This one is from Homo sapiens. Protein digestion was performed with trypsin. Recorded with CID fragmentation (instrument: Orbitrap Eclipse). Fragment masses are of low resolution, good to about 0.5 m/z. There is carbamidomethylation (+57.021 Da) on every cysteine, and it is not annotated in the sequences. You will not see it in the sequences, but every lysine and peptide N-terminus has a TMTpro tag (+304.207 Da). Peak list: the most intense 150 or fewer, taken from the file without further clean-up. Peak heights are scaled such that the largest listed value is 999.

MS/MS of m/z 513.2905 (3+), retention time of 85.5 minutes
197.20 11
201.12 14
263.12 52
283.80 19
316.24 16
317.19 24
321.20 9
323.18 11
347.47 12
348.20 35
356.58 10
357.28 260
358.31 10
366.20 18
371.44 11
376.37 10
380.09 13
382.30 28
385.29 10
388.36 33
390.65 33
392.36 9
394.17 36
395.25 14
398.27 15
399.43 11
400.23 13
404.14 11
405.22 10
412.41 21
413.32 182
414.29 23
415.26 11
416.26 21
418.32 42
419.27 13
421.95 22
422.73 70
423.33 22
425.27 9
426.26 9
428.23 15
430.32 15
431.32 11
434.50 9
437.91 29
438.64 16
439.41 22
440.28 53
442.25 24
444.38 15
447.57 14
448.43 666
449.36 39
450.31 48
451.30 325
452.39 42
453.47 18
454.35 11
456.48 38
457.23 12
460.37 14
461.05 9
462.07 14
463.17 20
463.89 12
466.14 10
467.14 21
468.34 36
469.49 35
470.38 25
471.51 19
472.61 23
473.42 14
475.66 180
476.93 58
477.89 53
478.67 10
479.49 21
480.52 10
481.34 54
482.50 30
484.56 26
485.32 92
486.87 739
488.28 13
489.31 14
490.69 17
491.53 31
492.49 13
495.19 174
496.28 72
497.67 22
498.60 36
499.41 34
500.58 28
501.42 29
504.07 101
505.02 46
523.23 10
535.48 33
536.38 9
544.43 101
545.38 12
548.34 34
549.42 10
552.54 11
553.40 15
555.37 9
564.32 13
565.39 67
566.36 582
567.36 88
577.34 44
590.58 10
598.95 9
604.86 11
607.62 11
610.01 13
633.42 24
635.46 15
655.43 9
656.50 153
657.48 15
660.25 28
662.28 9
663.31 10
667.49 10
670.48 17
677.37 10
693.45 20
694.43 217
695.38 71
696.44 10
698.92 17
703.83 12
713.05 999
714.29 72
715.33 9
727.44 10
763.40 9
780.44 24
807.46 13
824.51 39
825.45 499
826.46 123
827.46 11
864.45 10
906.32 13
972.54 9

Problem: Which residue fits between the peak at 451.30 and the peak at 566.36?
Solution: Delta = 115.06; match: aspartate (D) (residue mass 115.03).

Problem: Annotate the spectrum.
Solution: y3++ at 357.28; b4++ at 413.32; b1 at 418.32; b1 isotope at 419.27; y4++ at 422.73; y1 at 451.30; y1 isotope at 452.39; b5++ at 486.87; b6++ at 544.43; b2 at 565.39; y2 at 566.36; y2 isotope at 567.36; b3 at 694.43; b4 at 825.45; b4 isotope at 826.46

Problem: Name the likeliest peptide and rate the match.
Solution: LFEMFDK - 99%

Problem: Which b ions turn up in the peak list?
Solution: b1, b2, b3, b4, b5 and b6.

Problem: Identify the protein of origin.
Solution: ATP-binding cassette sub-family G member 4 (ABCG4, Q9H172), residues 264 to 270.

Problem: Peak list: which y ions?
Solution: y1, y2, y3 and y4.

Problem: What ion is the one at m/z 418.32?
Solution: Assignment for m/z 418.32: b1, i.e. the first residue (L), charge 1+.